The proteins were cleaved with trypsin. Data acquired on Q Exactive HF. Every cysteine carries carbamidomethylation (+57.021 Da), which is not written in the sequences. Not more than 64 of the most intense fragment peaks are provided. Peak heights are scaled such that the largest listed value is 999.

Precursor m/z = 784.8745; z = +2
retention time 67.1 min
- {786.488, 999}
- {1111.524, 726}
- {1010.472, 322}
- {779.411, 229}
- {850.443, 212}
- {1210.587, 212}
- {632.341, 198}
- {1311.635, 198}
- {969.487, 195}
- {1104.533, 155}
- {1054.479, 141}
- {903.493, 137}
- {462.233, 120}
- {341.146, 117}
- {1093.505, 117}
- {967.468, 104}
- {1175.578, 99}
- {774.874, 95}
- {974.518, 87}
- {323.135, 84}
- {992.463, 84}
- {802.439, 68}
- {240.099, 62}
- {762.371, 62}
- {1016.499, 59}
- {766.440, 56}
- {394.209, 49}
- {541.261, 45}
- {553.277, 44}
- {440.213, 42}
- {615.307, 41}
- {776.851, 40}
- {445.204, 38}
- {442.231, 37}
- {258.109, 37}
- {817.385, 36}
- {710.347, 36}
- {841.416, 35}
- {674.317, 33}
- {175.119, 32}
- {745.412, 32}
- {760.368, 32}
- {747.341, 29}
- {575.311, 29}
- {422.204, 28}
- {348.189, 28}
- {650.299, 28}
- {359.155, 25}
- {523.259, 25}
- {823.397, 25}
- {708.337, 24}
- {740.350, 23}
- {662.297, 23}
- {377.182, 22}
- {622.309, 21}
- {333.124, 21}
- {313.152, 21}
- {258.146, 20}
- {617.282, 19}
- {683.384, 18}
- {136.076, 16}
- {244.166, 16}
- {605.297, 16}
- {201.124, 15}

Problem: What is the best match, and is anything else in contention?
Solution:
#1 EQTVTCAFGINSNK, almost certain

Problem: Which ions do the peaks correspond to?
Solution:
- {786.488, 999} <?>
- {1111.524, 726} <y(10)>
- {1010.472, 322} <y(9)>
- {779.411, 229} <y(7)>
- {850.443, 212} <y(8)>
- {1210.587, 212} <y(11)>
- {632.341, 198} <y(6)>
- {1311.635, 198} <y(12)>
- {969.487, 195} <?>
- {1104.533, 155} <?>
- {1054.479, 141} <?>
- {903.493, 137} <?>
- {462.233, 120} <y(4)>
- {341.146, 117} <b(3)-H2O>
- {1093.505, 117} <y(10)-H2O>
- {967.468, 104} <?>
- {1175.578, 99} <?>
- {774.874, 95} <?>
- {974.518, 87} <?>
- {323.135, 84} <?>
- {992.463, 84} <y(9)-H2O>
- {802.439, 68} <?>
- {240.099, 62} <b(2)-H2O>
- {762.371, 62} <y(7)-NH3>
- {1016.499, 59} <?>
- {766.440, 56} <?>
- {394.209, 49} <?>
- {541.261, 45} <b(5)-H2O>
- {553.277, 44} <?>
- {440.213, 42} <b(4)-H2O>
- {615.307, 41} <y(6)-NH3>
- {776.851, 40} <?>
- {445.204, 38} <y(4)-NH3>
- {442.231, 37} <?>
- {258.109, 37} <b(2)>
- {817.385, 36} <?>
- {710.347, 36} <?>
- {841.416, 35} <?>
- {674.317, 33} <?>
- {175.119, 32} <?>
- {745.412, 32} <?>
- {760.368, 32} <?>
- {747.341, 29} <?>
- {575.311, 29} <y(5)>
- {422.204, 28} <?>
- {348.189, 28} <y(3)>
- {650.299, 28} <?>
- {359.155, 25} <b(3)>
- {523.259, 25} <?>
- {823.397, 25} <?>
- {708.337, 24} <?>
- {740.350, 23} <?>
- {662.297, 23} <?>
- {377.182, 22} <?>
- {622.309, 21} <?>
- {333.124, 21} <internal TCA>
- {313.152, 21} <?>
- {258.146, 20} <?>
- {617.282, 19} <?>
- {683.384, 18} <?>
- {136.076, 16} <?>
- {244.166, 16} <?>
- {605.297, 16} <?>
- {201.124, 15} <internal TV>

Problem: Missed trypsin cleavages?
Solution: None present.

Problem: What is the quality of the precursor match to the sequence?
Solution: The mass error is +2.8 ppm, as the calculated m/z is 784.8723.